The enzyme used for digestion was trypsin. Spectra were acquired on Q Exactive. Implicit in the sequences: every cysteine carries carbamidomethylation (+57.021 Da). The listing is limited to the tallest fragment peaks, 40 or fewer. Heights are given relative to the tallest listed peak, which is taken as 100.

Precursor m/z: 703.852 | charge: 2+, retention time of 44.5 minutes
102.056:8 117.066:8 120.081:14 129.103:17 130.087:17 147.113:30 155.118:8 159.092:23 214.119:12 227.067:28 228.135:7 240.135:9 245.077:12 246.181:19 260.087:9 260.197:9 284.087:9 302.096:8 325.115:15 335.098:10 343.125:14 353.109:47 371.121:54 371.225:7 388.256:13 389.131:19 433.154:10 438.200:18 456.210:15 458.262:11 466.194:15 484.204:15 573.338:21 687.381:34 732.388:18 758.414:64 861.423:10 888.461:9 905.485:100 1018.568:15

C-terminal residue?
Lysine, i.e. K.

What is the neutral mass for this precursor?
The value is 1405.689 Da, the product of (m/z − 1.00728) and 2.

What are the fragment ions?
[(147.113, "y1"), (260.197, "y2"), (388.256, "y3"), (573.338, "y5"), (687.381, "y6"), (758.414, "y7"), (905.485, "y8"), (1018.568, "y9"), (245.077, "b2"), (302.096, "b3"), (389.131, "b4"), (129.103, "y1-H2O"), (130.087, "y1-NH3"), (888.461, "y8-NH3"), (227.067, "b2-H2O"), (284.087, "b3-H2O"), (371.121, "b4-H2O"), (484.204, "b5-H2O"), (102.056, "a1"), (260.087, "int. DGS"), (120.081, "imm F")]

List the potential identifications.
EDGSIFANGQQIK
How sure: 99%

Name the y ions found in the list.
y1, y2, y3, y5, y6, y7, y8 and y9.

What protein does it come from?
DUF2125 domain-containing protein (Pden_2686, A1B5H9), residues 504 to 516.

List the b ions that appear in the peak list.
b2, b3 and b4.

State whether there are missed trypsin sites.
Zero.